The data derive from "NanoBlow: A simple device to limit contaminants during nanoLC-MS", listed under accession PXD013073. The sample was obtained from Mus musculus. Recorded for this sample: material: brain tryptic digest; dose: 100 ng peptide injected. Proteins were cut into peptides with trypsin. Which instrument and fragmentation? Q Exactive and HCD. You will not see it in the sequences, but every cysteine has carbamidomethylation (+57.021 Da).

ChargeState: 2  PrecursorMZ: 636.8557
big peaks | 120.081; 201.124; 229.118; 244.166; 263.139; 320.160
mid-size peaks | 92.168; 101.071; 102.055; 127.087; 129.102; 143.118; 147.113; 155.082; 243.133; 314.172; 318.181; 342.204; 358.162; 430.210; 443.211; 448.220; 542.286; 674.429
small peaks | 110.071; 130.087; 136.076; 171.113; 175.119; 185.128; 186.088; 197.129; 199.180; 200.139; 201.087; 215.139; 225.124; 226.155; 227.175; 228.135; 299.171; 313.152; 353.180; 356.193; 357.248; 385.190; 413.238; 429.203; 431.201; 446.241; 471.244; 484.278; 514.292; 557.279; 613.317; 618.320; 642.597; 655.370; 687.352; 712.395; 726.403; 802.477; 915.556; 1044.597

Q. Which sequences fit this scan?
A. {"DIELQGFLIPK": "90%"}

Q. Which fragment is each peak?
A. 147.11 -> y1+, 244.17 -> y2+, 357.25 -> y3+, 674.43 -> y6+, 802.48 -> y7+, 915.56 -> y8+, 1044.60 -> y9+, 229.12 -> b2+, 358.16 -> b3+, 471.24 -> b4+, 129.10 -> y1-H2O+, 130.09 -> y1-NH3+, 226.16 -> y2-H2O+, 514.29 -> y9-NH3++, 201.12 -> a2+, 299.17 -> int LQG, 318.18 -> int GFL, 446.24 -> int LQGF, 484.28 -> int IELQ, 101.07 -> Imm-Q, 102.06 -> Imm-E, 120.08 -> Imm-F

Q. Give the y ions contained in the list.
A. y1, y2, y3, y6, y7, y8 and y9.